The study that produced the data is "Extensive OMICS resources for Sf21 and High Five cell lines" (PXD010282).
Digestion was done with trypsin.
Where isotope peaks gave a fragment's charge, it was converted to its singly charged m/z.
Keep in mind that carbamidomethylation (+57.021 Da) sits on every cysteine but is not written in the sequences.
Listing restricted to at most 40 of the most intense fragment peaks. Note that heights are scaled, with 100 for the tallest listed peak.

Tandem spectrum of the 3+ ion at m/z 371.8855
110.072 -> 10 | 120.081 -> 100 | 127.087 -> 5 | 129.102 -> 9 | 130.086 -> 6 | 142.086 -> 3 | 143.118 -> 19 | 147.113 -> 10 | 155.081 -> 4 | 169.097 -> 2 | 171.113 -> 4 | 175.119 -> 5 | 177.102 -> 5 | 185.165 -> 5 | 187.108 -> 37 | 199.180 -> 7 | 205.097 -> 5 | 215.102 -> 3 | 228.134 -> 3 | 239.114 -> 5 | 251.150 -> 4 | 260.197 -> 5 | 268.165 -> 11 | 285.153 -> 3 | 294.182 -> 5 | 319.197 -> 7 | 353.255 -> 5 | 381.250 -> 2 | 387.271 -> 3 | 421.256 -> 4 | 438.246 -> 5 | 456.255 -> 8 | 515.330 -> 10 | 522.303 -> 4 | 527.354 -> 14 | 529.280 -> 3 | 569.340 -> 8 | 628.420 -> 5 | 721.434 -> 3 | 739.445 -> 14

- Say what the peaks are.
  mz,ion
110.072,immonium H
120.081,immonium F
129.102,y1-18
130.086,y1-17
143.118,internal GI-28
147.113,y1
171.113,internal GI
177.102,a2
205.097,b2
228.134,internal GGI
239.114,internal HT
251.150,internal IH
285.153,internal GGIG
319.197,y3
421.256,internal GIIH
438.246,y4-18
456.255,y4
569.340,y5
721.434,y7-18
739.445,y7

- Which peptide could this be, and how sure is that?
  {"FGGIGIIHTAK": 0.99}

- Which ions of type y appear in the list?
  y1, y3, y4, y5 and y7.

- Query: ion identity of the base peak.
  At m/z 120.081 the ion is immonium F, which denotes the immonium ion of phenylalanine.